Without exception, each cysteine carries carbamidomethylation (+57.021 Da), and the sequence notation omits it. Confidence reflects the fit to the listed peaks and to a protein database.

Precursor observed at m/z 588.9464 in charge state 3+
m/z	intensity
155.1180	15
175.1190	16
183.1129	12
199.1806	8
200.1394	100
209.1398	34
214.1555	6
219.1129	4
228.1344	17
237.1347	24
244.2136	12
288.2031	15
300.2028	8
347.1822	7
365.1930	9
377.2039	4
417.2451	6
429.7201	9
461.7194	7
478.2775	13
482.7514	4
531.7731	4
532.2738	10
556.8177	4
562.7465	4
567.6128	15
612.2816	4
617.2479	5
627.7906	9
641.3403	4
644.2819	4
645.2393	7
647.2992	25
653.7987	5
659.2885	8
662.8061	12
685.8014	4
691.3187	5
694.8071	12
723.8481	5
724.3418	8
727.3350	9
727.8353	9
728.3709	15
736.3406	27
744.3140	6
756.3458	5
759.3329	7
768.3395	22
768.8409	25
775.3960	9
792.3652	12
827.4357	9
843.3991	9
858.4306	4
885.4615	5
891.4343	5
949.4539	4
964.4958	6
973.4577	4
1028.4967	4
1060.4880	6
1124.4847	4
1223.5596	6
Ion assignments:
- y1, 175.1190
- y2, 288.2031
- y3, 417.2451
- y4, 532.2738
- y5, 647.2992
- y6, 775.3960
- y7 2+, 461.7194
- y9, 1124.4847
- y9 2+, 562.7465
- y10 2+, 644.2819
- b2, 237.1347
- b3, 365.1930
- b4, 478.2775
- b5, 641.3403
- b6, 728.3709
- b7, 843.3991
- y7-CH4SO, 858.4306
- y7-CH4SO 2+, 429.7201
- y8-CH4SO, 973.4577
- y9-CH4SO, 1060.4880
- y10-CH4SO, 1223.5596
- y10-CH4SO 2+, 612.2816
- b3-H2O, 347.1822
- a2, 209.1398
- precursor-CH4SO 3+, 567.6128
Interpretation: HVQIYSDM(ox)KDDEIR, 99%
PTMs: oxidation on M8 | Chemical formula: C74H117N21O27S | Precursor mass error: +1.4 ppm | Matched intensity: 38% | Bond coverage: 12 of 13 | Source protein: 3',5'-bisphosphate nucleotidase (EHI_193350, C4M4T9) | Protein positions: 86-99 | Residues whose order the peaks leave open: H1-V2

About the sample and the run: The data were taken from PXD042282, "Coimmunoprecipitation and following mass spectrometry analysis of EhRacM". Sample origin: Entamoeba histolytica HM-1:IMSS. Recorded for this sample: strain: HM-1:IMSS; material: trophozoites; genotype: HA-EhRacM overexpression; treatment: DSP crosslinking; medium: BIS medium; extract: anti-HA co-immunoprecipitation eluate. Digestion protease: trypsin. Instrument: Orbitrap Fusion Lumos.